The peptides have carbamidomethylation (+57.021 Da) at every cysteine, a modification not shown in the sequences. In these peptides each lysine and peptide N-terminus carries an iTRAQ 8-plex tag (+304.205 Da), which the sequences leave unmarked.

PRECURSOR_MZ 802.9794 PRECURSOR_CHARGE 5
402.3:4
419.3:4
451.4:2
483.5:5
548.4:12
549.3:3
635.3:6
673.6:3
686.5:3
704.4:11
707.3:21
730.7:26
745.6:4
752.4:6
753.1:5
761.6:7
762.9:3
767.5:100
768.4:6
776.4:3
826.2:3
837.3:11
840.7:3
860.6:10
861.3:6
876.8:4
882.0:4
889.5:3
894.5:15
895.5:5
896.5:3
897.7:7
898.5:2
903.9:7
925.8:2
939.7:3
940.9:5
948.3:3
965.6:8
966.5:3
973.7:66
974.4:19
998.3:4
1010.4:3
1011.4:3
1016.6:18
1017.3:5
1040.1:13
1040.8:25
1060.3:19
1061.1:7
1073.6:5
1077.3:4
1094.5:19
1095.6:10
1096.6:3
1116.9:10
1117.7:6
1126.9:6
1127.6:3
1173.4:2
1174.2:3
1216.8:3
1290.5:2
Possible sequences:
- NSECVAEPIQAYIIPSGDAHQSEYIAPCDCRR, 0.90
PTMs: only the fixed ones | Calculated monoisotopic mass: 4009.8664 Da | Mass error: -1.4 ppm | Bonds covered: 8 of 31 | Source protein: Xaa-Pro aminopeptidase 1 (Xpnpep1, O54975) | Location: 19-50
Peak assignments: 419.3 b1, 635.3 b3, 707.3 y18³⁺, 767.5 a4, 860.6 y22³⁺, 894.5 b5, 895.5 b5 M+1, 965.6 b6, 966.5 b6 M+1, 1016.6 y26³⁺, 1040.1 y27³⁺, 1060.3 y18²⁺, 1094.5 b7, 1095.6 b7 M+1, 1116.9 y19²⁺

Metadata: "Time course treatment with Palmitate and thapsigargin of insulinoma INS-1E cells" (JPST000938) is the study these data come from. The sample comes from Rattus rattus. Experimental condition: material: INS-1E insulinoma cells; strain: INS-1E. Enzyme: trypsin. The instrument in this experiment was LTQ Orbitrap Velos; ions were fragmented by CID. The fragment scans are low resolution (about ±0.5 m/z).